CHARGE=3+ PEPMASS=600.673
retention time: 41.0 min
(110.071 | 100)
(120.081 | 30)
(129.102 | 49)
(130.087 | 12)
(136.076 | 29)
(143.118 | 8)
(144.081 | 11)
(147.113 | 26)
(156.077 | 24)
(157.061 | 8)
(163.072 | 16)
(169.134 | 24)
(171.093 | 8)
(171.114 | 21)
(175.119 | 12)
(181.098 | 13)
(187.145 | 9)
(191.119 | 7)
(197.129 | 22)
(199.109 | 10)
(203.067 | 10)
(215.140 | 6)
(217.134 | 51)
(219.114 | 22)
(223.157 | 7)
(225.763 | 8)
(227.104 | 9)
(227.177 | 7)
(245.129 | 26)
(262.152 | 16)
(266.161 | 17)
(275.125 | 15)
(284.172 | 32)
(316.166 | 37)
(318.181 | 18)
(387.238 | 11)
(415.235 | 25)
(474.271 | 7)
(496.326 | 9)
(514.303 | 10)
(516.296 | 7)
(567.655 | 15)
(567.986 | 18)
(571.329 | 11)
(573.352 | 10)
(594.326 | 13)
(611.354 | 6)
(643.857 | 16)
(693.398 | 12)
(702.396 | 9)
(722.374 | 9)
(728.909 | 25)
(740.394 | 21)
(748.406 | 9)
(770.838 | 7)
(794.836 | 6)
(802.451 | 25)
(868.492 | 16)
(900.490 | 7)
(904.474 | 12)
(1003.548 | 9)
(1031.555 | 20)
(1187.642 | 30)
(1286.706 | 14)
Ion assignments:
| m/z | ion |
|---|---|
| 147.113 | y1+ +K |
| 284.172 | y2+ +H |
| 496.326 | y4+ +LV |
| 611.354 | y5+ +D |
| 740.394 | y6+ +E |
| 868.492 | y7+ +K |
| 1031.555 | y8+ +Y |
| 1187.642 | y10+ +GV |
| 594.326 | y10++ |
| 1286.706 | y11+ +V |
| 643.857 | y11++ |
| 693.398 | y12++ +V |
| 728.909 | y13++ +A |
| 802.451 | y14++ +F |
| 567.655 | y15+++ +P |
| 197.129 | b2+ +VP |
| 415.235 | b4+ +FA |
| 514.303 | b5+ +V |
| 129.102 | y1-H2O+ |
| 130.087 | y1-NH3+ |
| 266.161 | y2-H2O+ |
| 169.134 | a2+ |
| 387.238 | a4+ |
| 143.118 | int(AV-CO) |
| 171.114 | int(AV) |
| 191.119 | int(FA-CO) |
| 217.134 | int(PF-CO) |
| 219.114 | int(FA) |
| 245.129 | int(PF) |
| 316.166 | int(PFA) |
| 318.181 | int(FAV) |
| 571.329 | int(PFAVVG) |
| 110.071 | Imm-H |
| 120.081 | Imm-F |
| 136.076 | Imm-Y |
| 567.986 | y15+++ isotope |
Top candidate: VPFAVVGVYKEDLVHK
Confidence: confident
Other contenders: none close
Molecular formula: C86H134N20O22
Backbone bonds with an ion: 13 of 15
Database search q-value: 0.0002

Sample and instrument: Digested with trypsin. Fragmented using HCD.